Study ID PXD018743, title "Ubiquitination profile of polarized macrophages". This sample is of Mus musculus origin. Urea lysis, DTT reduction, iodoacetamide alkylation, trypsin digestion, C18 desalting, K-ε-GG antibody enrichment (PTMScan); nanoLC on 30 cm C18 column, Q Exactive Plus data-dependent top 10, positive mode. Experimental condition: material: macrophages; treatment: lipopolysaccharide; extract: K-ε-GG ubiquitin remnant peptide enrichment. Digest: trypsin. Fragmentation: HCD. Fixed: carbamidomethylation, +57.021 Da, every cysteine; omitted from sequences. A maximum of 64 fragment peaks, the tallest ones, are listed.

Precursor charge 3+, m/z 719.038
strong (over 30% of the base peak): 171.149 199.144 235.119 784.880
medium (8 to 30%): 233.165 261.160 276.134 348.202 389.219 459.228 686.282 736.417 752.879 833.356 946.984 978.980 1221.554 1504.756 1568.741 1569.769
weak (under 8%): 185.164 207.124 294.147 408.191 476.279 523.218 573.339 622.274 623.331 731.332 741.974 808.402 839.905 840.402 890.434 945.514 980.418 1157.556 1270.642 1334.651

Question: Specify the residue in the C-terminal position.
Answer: The residue is lysine (K).

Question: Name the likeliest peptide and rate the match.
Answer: VVIFQPHILQFFYDNM(+15.99)K, probability 99%

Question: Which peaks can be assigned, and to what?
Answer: 171.149 a2+, 199.144 b2+, 207.124 internal-PH-CO, 233.165 internal-IF-CO, 235.119 internal-PH, 261.160 internal-IF, 276.134 internal-FQ, 294.147 y2+, 348.202 internal-PHI, 389.219 internal-IFQ, 408.191 y3+, 523.218 y4+, 686.282 y5+, 736.417 internal-PHILQF, 752.879 y12-CH4SO++, 784.880 y12++, 833.356 y6+, 839.905 y13-H2O++, 840.402 y13-NH3++, 946.984 y15-CH4SO++, 978.980 y15++, 980.418 y7+, 1157.556 y9-CH4SO+, 1221.554 y9+, 1270.642 y10-CH4SO+, 1334.651 y10+, 1504.756 y12-CH4SO+, 1568.741 y12+

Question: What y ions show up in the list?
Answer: y2, y3, y4, y5, y6, y7, y9, y10, y12 and y15.